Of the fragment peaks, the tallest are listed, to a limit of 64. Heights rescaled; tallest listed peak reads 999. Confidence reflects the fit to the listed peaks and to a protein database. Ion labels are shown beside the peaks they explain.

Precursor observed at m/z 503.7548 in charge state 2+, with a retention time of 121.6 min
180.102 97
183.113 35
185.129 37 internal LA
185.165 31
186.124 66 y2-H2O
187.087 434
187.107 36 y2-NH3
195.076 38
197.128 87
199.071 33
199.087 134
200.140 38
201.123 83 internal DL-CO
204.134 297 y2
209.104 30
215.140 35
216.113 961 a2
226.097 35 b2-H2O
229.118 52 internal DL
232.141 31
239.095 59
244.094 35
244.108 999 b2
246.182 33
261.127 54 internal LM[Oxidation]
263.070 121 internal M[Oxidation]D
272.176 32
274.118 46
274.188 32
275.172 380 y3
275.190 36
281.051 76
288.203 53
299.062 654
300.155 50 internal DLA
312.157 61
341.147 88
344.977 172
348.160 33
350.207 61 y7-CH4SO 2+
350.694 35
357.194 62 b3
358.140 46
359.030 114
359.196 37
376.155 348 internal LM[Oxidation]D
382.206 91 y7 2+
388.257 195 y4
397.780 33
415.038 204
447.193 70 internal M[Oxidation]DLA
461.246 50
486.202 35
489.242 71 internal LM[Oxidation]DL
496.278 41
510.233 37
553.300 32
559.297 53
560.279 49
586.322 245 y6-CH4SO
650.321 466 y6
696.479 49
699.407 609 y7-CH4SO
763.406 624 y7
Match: GWLM[Oxidation]DLAGK
Confidence: 99%
Modified residues: oxidation on M4 | Chemical formula: C45H71N11O13S | Precursor mass error: -0.3 ppm | Matched intensity: 65% | Backbone bonds with an ion: 5 of 8 | Measured neutral mass: 1005.495 Da | Residues the ladder does not order: G1-W2, M4-D5, G8-K9

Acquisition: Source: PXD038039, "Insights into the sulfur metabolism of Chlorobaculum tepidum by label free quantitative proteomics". Species sampled: Chlorobaculum tepidum TLS. Sample conditions: material: whole cell lysate; time: 20 hours post incubation. Cleaved with trypsin. Fragmentation method: HCD.